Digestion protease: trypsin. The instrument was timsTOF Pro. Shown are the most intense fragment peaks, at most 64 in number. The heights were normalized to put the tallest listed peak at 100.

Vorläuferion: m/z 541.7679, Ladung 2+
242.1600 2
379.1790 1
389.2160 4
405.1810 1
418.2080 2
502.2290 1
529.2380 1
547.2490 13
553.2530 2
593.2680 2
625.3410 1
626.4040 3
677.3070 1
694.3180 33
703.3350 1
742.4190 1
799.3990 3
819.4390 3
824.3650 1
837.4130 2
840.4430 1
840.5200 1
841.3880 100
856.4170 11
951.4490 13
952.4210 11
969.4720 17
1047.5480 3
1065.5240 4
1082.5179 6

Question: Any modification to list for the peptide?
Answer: Nope.

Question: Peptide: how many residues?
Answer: 8 residues long.

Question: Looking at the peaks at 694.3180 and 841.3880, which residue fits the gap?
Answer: The gap comes to 147.0700. The residue that fits is phenylalanine (F), residue mass 147.0684.

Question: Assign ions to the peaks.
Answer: [(418.2080, "y3"), (547.2490, "y4"), (694.3180, "y5"), (841.3880, "y6"), (389.2160, "b3"), (529.2380, "y4-H2O"), (824.3650, "y6-NH3"), (952.4210, "y7-NH3"), (405.1810, "internal FEQ")]

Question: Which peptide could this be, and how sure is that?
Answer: LQFFEQDR
Confidence: 99%

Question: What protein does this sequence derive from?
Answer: PTHB1 N-terminal domain-containing protein (L916_08557, W2J1F8), residues 173 to 180 (other genes whose proteins hold it: 2).

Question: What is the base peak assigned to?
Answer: m/z 841.3880, ion y6, the last 6 residues (FFEQDR), charge 1+.

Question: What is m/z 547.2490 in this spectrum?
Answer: The ion y4 accounts for m/z 547.2490: the last 4 residues (EQDR), charge 1+.

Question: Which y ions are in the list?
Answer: y3, y4, y5 and y6.